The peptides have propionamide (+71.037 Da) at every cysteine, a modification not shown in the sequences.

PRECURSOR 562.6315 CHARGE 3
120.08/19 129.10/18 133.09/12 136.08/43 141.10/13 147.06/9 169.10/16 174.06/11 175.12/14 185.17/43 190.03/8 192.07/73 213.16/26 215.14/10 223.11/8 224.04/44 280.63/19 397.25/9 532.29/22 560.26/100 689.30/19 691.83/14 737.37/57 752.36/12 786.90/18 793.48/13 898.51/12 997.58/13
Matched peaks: y1 +R (175.12), y4 +PNC (560.26), y4^2 (280.63), y5 +E (689.30), y11^2 (737.37), y12^2 +V (786.90), b2 +IV (213.16), b7 (898.51), b8 +V (997.58), a2 (185.17)
Candidate: IVLRLECVEPNCR
Chance of being right: 99%
Other contenders: nothing close
Mods: only the fixed ones; Formula: C71H124N22O21S2; Share of listed intensity explained: 48%; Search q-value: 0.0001; Protein: Large ribosomal subunit protein eL42 (Rpl36a, P83882); Taxon: Mus musculus; Order taken from the database: L3-C7, P10-C12

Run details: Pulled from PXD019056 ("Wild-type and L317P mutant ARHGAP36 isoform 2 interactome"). The sample was obtained from Mus musculus. Sample details: strain: NIH-3T3; material: fibroblast cells; treatment: retroviral transduction of ARHGAP36-LAP; time: 24 hours after transduction; medium: DMEM with 10% calf serum; extract: LAP tandem affinity purification (anti-GFP and S-protein beads), on-bead digest. The digestion used trypsin.